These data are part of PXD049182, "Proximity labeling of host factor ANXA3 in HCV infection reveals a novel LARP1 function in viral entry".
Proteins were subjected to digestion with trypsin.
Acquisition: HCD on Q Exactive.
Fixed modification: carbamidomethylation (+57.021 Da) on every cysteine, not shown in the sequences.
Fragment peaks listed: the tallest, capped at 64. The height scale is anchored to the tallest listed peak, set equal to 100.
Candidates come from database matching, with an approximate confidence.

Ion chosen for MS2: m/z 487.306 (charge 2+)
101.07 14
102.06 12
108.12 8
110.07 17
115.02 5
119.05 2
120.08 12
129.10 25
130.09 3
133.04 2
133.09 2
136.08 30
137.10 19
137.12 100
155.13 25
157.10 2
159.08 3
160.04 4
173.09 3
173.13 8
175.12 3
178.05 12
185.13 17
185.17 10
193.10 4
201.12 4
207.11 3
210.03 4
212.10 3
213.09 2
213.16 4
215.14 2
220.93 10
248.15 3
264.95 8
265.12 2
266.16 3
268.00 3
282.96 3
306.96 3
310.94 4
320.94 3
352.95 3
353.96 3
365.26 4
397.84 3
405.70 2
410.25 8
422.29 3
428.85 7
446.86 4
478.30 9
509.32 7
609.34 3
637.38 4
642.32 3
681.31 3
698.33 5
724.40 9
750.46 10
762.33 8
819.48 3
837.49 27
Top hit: K[Label:13C(6)15N(2)]SIQSGPLK[Label:13C(6)15N(2)]
P(correct): 99%
Competing matches: nothing close
PTMs: a heavy SILAC label on K1 and a heavy SILAC label on K9
Chemical formula: C30[13C]12H76N8[15N]4O13
Theoretical neutral mass: 972.5939 Da
Explained intensity: 39%
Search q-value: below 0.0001
From protein: MICOS complex subunit MIC60 (IMMT, Q16891)
Observed mass: 972.597 Da
Residues the ladder does not order: P7-L8
Explained peaks:
y1	155.13
y3	365.26
y4	422.29
y5	509.32
y6	637.38
y7	750.46
y8	837.49
b6	609.34
b8	819.48
y1-H2O	137.12
p-H2O 2+	478.30
immonium Q	101.07